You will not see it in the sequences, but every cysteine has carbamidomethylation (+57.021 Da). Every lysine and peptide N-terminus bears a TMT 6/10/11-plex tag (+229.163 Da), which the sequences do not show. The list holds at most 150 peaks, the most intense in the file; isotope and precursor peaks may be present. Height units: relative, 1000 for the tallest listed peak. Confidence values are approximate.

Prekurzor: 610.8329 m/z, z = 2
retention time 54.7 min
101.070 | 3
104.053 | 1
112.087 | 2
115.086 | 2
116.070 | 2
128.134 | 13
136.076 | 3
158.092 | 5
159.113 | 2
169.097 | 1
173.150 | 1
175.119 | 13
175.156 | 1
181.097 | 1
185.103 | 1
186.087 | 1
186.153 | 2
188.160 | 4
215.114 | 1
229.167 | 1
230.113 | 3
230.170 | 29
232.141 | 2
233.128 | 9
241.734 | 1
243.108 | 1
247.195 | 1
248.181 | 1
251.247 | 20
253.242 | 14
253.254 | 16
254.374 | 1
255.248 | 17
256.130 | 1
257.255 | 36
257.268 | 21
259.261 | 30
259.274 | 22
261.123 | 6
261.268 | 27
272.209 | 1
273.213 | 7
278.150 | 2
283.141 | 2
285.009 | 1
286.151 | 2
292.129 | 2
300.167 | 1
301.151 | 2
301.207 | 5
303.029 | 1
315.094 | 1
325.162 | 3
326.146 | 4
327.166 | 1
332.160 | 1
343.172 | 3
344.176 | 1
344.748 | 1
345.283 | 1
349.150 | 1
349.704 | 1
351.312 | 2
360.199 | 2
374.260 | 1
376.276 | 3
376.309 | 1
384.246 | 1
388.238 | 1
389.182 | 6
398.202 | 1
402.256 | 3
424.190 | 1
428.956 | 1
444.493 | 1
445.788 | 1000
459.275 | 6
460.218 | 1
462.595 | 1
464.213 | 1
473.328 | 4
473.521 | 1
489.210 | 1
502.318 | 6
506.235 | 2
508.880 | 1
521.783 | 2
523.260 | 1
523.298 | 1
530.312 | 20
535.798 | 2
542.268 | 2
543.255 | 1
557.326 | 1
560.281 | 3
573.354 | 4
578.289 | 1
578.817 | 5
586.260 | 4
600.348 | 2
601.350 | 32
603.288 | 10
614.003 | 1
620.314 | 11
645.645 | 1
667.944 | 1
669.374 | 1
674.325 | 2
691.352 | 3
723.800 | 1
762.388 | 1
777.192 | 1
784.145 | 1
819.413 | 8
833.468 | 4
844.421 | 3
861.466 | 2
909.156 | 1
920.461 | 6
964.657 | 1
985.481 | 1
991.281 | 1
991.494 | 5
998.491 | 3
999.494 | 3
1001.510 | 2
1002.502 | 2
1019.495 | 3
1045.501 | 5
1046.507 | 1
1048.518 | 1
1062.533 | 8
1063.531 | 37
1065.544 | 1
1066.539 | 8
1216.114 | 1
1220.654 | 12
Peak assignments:
175.12,y1
232.14,y2
360.20,y3
523.26,y4
620.31,y5
691.35,y6
762.39,y7
819.41,y8
920.46,y9
301.21,b1
402.26,b2
459.28,b3
530.31,b4
601.35,b5
861.47,b7
158.09,y1-NH3
215.11,y2-NH3
343.17,y3-NH3
506.24,y4-NH3
603.29,y5-NH3
674.33,y6-NH3
384.25,b2-H2O
273.21,a1
374.26,a2
502.32,a4
573.35,a5
833.47,a7
1220.65,precursor
101.07,Q immonium
112.09,R-NH3 immonium
136.08,Y immonium
230.17,whole tag
128.13,reporter
344.18,y3-NH3 M+1
Matches:
- ATGAAPYQGR | 90%
Formula: C50[13C]4H86N15[15N]O16
Matched intensity: 14%
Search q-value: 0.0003
Neutral mass: 1219.651 Da

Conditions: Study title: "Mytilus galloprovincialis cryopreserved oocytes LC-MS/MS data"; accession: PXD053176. In terms of species, the sample is from Mytilus galloprovincialis. Conditions of this sample: material: oocytes; multiplexed conditions: seawater control, DMSO 1.5 M, ethylene glycol 1.5 M, each cryoprotectant with flash freezing or monitored slow freezing; fraction: 3. Peptides were generated by digestion with trypsin. What were the spectra measured on? LTQ Orbitrap Elite.